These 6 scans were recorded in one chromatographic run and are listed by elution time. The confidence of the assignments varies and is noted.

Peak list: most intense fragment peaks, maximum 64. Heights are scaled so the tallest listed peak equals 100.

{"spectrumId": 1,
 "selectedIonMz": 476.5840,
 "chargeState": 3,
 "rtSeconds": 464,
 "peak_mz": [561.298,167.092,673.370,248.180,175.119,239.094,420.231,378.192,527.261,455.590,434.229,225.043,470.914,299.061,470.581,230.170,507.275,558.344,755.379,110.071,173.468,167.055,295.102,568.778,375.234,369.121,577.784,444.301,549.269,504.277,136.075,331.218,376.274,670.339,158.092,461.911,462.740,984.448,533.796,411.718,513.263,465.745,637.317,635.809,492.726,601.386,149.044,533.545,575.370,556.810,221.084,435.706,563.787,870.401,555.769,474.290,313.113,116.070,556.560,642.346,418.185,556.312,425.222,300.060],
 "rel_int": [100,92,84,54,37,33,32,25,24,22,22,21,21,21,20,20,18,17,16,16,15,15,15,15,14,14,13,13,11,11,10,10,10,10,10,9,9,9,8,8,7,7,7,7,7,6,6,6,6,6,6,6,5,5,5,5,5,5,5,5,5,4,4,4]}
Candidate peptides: {"[TMT6plex]-TINDH[Carbamidomethyl]GETVR": "likely, 75%"}
Identified fragments:
mz,ion
175.119,y1
375.234,y3
504.277,y4
561.298,y5
755.379,y6
378.192,y6(2+)
870.401,y7
435.706,y7(2+)
984.448,y8
492.726,y8(2+)
549.269,y9(2+)
331.218,b1
444.301,b2
558.344,b3
673.370,b4
434.229,b5(2+)
462.740,b6(2+)
527.261,b7(2+)
577.784,b8(2+)
158.092,y1-17
425.222,b5-18(2+)
568.778,b8-18(2+)
470.581,p-18(3+)
470.914,p-17(3+)
110.071,imm(H)
230.170,whole tag

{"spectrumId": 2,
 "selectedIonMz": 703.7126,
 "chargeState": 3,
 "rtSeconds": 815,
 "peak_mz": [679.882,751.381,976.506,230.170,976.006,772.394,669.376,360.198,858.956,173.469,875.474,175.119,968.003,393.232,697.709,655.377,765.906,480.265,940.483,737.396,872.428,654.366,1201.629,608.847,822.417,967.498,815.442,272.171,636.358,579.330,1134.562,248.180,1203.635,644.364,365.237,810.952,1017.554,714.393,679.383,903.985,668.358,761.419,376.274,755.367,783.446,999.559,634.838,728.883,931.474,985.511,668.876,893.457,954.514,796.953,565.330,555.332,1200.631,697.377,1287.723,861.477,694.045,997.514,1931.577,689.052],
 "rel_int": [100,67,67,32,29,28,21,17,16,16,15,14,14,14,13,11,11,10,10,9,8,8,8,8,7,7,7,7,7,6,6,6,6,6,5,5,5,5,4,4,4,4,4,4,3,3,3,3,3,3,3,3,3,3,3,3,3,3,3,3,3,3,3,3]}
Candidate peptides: {"[TMT6plex]-YSVGN[Deamidated]AASK[TMT6plex]PSVEGQR": "near certain, 99%"}
Intensity explained: 62%
Identified fragments:
mz,ion
175.119,y1
360.198,y3
772.394,y7
565.330,y8(2+)
608.847,y9(2+)
1287.723,y10
644.364,y10(2+)
679.882,y11(2+)
737.396,y12(2+)
765.906,y13(2+)
815.442,y14(2+)
858.956,y15(2+)
393.232,b1
480.265,b2
579.330,b3
636.358,b4
751.381,b5
822.417,b6
893.457,b7
669.376,b9(2+)
761.419,b11(2+)
810.952,b12(2+)
875.474,b13(2+)
903.985,b14(2+)
755.367,y7-17
728.883,y12-17(2+)
365.237,a1
697.709,p-18(3+)
230.170,whole tag

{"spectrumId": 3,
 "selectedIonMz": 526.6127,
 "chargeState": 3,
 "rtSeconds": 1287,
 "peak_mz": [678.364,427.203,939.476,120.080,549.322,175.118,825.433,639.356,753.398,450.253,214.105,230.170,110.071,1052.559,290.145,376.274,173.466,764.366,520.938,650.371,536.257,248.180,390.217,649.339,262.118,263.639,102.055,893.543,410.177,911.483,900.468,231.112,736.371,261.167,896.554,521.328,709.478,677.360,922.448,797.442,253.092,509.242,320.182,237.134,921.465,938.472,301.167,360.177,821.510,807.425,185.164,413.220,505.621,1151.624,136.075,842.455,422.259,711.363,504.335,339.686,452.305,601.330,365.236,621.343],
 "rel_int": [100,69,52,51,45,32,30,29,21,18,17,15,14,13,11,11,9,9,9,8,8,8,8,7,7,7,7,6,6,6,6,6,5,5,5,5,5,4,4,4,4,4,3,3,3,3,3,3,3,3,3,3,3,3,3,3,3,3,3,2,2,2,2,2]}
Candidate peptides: no reliable match

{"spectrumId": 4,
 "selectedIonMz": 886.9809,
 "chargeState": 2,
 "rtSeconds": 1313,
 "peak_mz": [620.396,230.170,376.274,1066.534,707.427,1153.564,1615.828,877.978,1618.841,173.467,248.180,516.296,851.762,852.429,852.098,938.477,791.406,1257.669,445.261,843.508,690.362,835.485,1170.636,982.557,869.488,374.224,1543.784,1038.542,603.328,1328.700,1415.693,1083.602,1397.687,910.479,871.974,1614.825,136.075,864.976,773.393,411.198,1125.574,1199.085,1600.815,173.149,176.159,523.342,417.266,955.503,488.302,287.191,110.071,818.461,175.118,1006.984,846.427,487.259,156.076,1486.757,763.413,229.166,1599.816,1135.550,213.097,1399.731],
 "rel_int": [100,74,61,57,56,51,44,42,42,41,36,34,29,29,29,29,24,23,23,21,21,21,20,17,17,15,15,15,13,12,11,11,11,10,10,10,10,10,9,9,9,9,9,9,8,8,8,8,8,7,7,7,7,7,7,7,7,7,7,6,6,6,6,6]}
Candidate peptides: {"[TMT6plex]-GSAASSTFQSPFK[TMT6plex]": "near certain, 99%"}
Intensity explained: 64%
Identified fragments:
mz,ion
376.274,y1
523.342,y2
620.396,y3
707.427,y4
835.485,y5
982.557,y6
1083.602,y7
1170.636,y8
1257.669,y9
1328.700,y10
1399.731,y11
1486.757,y12
287.191,b1
374.224,b2
445.261,b3
516.296,b4
603.328,b5
690.362,b6
791.406,b7
938.477,b8
1066.534,b9
1153.564,b10
1397.687,b12
818.461,y5-17
773.393,b7-18
1135.550,b10-18
417.266,a3
488.302,a4
763.413,a7
910.479,a8
1038.542,a9
1125.574,a10
877.978,p-18(2+)
230.170,whole tag

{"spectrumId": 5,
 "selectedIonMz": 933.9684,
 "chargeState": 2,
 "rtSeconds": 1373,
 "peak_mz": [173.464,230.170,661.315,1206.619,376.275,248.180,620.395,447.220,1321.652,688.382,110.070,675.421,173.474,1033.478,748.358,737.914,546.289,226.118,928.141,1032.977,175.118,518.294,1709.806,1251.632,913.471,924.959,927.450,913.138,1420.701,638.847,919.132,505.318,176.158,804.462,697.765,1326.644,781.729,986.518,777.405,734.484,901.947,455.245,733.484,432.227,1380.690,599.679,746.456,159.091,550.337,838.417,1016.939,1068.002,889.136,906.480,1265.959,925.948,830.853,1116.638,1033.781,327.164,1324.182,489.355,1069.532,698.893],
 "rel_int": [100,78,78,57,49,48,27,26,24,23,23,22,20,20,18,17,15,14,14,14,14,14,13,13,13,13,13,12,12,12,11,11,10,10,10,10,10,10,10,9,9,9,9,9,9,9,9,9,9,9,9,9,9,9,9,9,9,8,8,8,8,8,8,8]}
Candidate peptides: {"[TMT6plex]-GC[Carbamidomethyl]VN[Deamidated]SWEEGLEK[TMT6plex]": "near certain, 99%"}
Intensity explained: 37%
Identified fragments:
mz,ion
376.275,y1
505.318,y2
675.421,y4
804.462,y5
1206.619,y8
1321.652,y9
1420.701,y10
447.220,b2
546.289,b3
661.315,b4
518.294,a3
924.959,p-18(2+)
159.091,imm(W)
230.170,whole tag

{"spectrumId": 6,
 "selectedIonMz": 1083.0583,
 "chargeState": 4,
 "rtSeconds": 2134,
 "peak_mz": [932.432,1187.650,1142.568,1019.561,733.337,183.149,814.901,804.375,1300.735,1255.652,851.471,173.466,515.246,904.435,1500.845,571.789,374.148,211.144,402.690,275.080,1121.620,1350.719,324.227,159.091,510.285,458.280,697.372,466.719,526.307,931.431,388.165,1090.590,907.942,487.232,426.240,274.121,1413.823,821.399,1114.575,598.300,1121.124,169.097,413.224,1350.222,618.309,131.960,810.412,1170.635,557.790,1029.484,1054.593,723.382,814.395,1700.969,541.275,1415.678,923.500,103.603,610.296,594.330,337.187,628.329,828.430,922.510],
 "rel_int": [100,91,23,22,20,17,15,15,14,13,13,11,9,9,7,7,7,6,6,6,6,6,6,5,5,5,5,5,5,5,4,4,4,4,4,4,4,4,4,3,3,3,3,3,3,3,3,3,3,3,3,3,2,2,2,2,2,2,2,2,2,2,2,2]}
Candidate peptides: {"[TMT6plex]-LDC[Carbamidomethyl]DAQPILC[Carbamidomethyl]NVWSANPGSLWSLSLLPAPAPVEIHTR via the M+2 peak": "very likely, 85%", "[TMT6plex]-LDC[Carbamidomethyl]DAQPILC[Carbamidomethyl]NVWSAN[Deamidated]PGSLWSLSLLPAPAPVEIHTR via the M+1 peak": "long shot, 10%"}
Intensity explained: 84%
Identified fragments, taking the likeliest candidate:
mz,ion
413.224,y3
526.307,y4
851.471,y7
426.240,y7(2+)
922.510,y8
1019.561,y9
510.285,y9(2+)
1090.590,y10
1187.650,y11
594.330,y11(2+)
1300.735,y12
1413.823,y13
1500.845,y14
1700.969,y16
1121.124,y21(2+)
1350.222,y25(2+)
458.280,b2
618.309,b3
733.337,b4
804.375,b5
932.432,b6
1029.484,b7
1142.568,b8
1255.652,b9
1415.678,b10
1170.635,y11-17
904.435,a6
1114.575,a8
169.097,int(PA)
183.149,int(PI-28)
211.144,int(PI)
274.121,int(LC[Carbamidomethyl])
275.080,int(C[Carbamidomethyl]N)
324.227,int(PIL)
337.187,int(PAPA)
374.148,int(C[Carbamidomethyl]NV)
388.165,int(LC[Carbamidomethyl]N)
487.232,int(LC[Carbamidomethyl]NV)
541.275,int(PGSLW)
598.300,int(PILC[Carbamidomethyl]N)
697.372,int(PILC[Carbamidomethyl]NV)
159.091,imm(W)
1121.620,y21(2+) isotope
1350.719,y25(2+) isotope

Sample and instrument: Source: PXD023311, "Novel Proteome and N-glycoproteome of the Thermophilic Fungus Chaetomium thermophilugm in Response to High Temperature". Origin (species): Thermochaetoides thermophila. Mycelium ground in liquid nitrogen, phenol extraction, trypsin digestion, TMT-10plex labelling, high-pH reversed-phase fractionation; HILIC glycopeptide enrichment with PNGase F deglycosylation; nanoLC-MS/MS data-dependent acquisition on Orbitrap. Sample conditions: strain: CGMCC 3.17990; material: mycelium; medium: CCM medium; time: 3 days growth; temperature: 30, 50 and 55 °C mixed in one TMT set; fraction: 3. Proteins were cut into peptides with trypsin. Which instrument and fragmentation? Q Exactive Plus and HCD.